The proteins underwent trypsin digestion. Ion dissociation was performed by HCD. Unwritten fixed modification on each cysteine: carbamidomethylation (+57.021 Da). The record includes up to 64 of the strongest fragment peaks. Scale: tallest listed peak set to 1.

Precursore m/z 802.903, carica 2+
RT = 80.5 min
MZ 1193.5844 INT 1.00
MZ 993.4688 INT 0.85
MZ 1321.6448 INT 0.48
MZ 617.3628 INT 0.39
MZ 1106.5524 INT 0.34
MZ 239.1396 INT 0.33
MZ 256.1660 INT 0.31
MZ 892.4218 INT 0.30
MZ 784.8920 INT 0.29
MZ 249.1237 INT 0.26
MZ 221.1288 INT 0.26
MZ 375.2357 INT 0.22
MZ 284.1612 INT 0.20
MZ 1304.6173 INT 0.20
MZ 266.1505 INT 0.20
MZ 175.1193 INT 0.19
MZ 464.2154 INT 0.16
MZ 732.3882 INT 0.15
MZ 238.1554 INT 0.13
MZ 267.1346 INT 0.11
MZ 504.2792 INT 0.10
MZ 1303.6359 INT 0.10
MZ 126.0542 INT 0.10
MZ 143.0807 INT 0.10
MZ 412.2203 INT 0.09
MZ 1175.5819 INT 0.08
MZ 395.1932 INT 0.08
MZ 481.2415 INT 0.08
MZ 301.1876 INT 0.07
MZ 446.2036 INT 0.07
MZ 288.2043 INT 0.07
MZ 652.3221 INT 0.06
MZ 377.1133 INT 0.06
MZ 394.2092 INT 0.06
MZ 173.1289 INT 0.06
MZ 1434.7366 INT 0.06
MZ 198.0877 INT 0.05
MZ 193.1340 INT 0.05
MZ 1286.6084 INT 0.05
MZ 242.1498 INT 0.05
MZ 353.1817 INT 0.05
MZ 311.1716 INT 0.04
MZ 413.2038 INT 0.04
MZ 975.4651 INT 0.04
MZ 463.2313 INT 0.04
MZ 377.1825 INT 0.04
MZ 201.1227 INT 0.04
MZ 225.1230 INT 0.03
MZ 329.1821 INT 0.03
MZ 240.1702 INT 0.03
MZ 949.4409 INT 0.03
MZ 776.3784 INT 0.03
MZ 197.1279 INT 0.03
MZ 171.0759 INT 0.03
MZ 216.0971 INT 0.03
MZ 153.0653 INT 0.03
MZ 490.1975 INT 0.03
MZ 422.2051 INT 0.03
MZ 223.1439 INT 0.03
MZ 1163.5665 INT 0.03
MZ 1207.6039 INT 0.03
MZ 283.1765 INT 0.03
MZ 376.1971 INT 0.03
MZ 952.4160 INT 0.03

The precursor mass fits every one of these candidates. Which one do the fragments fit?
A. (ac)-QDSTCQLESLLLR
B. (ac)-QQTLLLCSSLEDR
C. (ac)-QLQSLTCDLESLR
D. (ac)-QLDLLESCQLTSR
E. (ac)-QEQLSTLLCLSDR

C = (ac)-QLQSLTCDLESLR. Matched fragment ions of the b and y series: 4 for A, 3 for B, 15 for C, 5 for D and 4 for E.

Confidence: 99%
Peak assignments: 143.0807 (a1), 171.0759 (b1), 173.1289 (SL-CO internal), 175.1193 (y1), 198.0877 (QS-H2O internal), 201.1227 (SL internal), 216.0971 (QS internal), 242.1498 (LQ internal), 256.1660 (a2), 266.1505 (b2-H2O), 267.1346 (b2-NH3), 284.1612 (b2), 288.2043 (y2), 311.1716 (LQS-H2O internal), 329.1821 (LQS internal), 375.2357 (y3), 377.1133 (TCD internal), 394.2092 (b3-H2O), 395.1932 (b3-NH3), 412.2203 (b3), 481.2415 (b4-H2O), 490.1975 (LTCD internal), 504.2792 (y4), 617.3628 (y5), 652.3221 (y11-H2O²⁺), 732.3882 (y6), 892.4218 (y7), 975.4651 (y8-H2O), 993.4688 (y8), 1106.5524 (y9), 1175.5819 (y10-H2O), 1193.5844 (y10), 1303.6359 (y11-H2O), 1304.6173 (y11-NH3), 1321.6448 (y11), 1434.7366 (y12)